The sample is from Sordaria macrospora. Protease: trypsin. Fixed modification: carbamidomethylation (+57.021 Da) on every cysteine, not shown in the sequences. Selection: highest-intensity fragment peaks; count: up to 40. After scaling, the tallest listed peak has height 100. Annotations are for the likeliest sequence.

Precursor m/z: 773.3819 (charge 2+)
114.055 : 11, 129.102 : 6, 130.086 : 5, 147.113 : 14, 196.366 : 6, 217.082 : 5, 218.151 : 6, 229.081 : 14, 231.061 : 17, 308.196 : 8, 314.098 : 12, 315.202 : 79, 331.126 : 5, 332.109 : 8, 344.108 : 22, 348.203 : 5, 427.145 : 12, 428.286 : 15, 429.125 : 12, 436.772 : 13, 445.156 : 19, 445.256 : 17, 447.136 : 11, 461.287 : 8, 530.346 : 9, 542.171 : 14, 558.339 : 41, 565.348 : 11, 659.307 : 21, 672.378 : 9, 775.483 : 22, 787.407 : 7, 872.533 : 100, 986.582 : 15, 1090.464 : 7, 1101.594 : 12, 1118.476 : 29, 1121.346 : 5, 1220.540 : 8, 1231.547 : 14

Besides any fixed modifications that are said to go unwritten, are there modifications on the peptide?
Yes, this peptide carries acetylation on the N-terminus.

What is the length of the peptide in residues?
The peptide has 14 residues.

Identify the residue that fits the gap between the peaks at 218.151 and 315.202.
The gap equals 97.051 and corresponds to proline (P), which has a residue mass of 97.053.

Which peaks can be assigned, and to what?
147.113 (y1); 218.151 (y2); 315.202 (y3); 428.286 (y4); 565.348 (y5); 775.483 (y7); 872.533 (y8); 436.772 (y8++); 986.582 (y9); 1101.594 (y10); 114.055 (b1); 229.081 (b2); 344.108 (b3); 445.156 (b4); 1118.476 (b10); 1231.547 (b11); 129.102 (y1-H2O); 130.086 (y1-NH3); 427.145 (b4-H2O); 542.171 (b5-H2O); 217.082 (internal DT); 231.061 (internal DD); 308.196 (internal PPI); 314.098 (internal DDT-H2O); 331.126 (internal TDN); 332.109 (internal DDT); 348.203 (internal PIH); 445.256 (internal PPIH); 447.136 (internal DDTD); 461.287 (internal PIHI); 558.339 (internal PPIHI)

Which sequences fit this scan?
[Acetyl]-ADDTDNPPIHIPAK, confident

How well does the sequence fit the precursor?
That is an error of +1.4 ppm, since the calculated m/z is 773.3808.

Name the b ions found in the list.
b1, b2, b3, b4, b10 and b11.

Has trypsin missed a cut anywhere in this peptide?
Missed cleavages: none.

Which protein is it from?
PNPLA domain-containing protein (SMACR_06446, A0A8S8ZL21), residues 2 to 15.